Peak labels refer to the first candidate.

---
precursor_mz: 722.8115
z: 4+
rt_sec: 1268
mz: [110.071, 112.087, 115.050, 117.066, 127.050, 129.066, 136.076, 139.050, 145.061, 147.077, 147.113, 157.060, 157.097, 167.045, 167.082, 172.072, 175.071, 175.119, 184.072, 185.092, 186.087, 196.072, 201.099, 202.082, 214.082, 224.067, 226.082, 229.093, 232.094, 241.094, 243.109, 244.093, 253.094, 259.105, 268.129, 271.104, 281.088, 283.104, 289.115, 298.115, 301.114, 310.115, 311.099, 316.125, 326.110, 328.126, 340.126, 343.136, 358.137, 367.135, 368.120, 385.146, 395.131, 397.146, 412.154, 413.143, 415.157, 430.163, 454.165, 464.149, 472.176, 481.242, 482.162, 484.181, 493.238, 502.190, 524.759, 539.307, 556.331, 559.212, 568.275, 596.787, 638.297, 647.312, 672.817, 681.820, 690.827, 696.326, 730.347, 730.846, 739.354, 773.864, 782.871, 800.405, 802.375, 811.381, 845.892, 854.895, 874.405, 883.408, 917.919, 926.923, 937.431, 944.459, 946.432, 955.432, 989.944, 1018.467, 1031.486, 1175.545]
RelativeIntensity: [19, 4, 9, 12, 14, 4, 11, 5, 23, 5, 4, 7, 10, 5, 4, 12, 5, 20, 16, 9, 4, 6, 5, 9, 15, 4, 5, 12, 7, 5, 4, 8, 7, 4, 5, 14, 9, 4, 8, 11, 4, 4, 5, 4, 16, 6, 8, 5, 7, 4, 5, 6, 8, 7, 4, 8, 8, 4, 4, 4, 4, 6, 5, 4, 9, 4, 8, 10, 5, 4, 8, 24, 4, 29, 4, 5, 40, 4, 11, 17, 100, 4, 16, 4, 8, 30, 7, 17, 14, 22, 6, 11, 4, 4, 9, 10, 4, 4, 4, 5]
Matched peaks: 175.119 = y1 +R | 556.331 = y5 | 481.242 = y10++ | 524.759 = y11++ +S | 568.275 = y12++ +S | 596.787 = y13++ +G | 647.312 = y14++ +T | 690.827 = y15++ +S | 739.354 = y16++ +P | 493.238 = y16+++ | 782.871 = y17++ +S | 811.381 = y18++ +G | 854.895 = y19++ +S | 883.408 = y20++ +G | 926.923 = y21++ +S | 955.432 = y22++ +G | 115.050 = b2 +GG | 172.072 = b3 +G | 229.093 = b4 +G | 343.136 = b5 +N | 539.307 = y5-NH3 | 800.405 = y8-NH3 | 944.459 = y10-NH3 | 1031.486 = y11-NH3 | 1175.545 = y13-NH3 | 681.820 = y15-H2O++ | 730.347 = y16-H2O++ | 730.846 = y16-NH3++ | 773.864 = y17-H2O++ | 802.375 = y18-H2O++ | 845.892 = y19-H2O++ | 874.405 = y20-H2O++ | 917.919 = y21-H2O++ | 946.432 = y22-H2O++ | 989.944 = y23-H2O++ | 326.110 = b5-NH3 | 412.154 = b6-H2O | 413.143 = b6-NH3 | 201.099 = a4 | 117.066 = internal SG-CO | 127.050 = internal SG-H2O | 129.066 = internal GA | 145.061 = internal SG | 147.077 = internal SS-CO | 157.060 = internal SS-H2O | 157.097 = internal SP-CO | 167.082 = internal SP-H2O | 175.071 = internal SS | 184.072 = internal NS-H2O | 185.092 = internal SP | 202.082 = internal NS | 214.082 = internal SSG-H2O | 232.094 = internal SSG | 241.094 = internal GNS-H2O | 259.105 = internal GNS | 271.104 = internal NSS-H2O | 289.115 = internal NSS | 316.125 = internal GGNS | 112.087 = immonium R-NH3
Potential peptides:
1. GGGGNSSSSGSGSGSGSGSPSTGSSGSSSSPGARR, very high, 99%
Mods: none
Precursor error: +0.3 ppm
Bond coverage: 19 of 34
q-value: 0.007
From protein: Aspartyl/asparaginyl beta-hydroxylase (Asph, Q8BSY0)
Protein positions: 9-43
Taxon: Mus musculus
Order not fixed by the main ion series: S6-S13, G26-S30, P31-R34

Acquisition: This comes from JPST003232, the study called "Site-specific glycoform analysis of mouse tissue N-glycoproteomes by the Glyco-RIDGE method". Organism: Mus musculus. Sample conditions: material: stomach. For digestion, trypsin was used. Measured on LTQ Orbitrap Velos.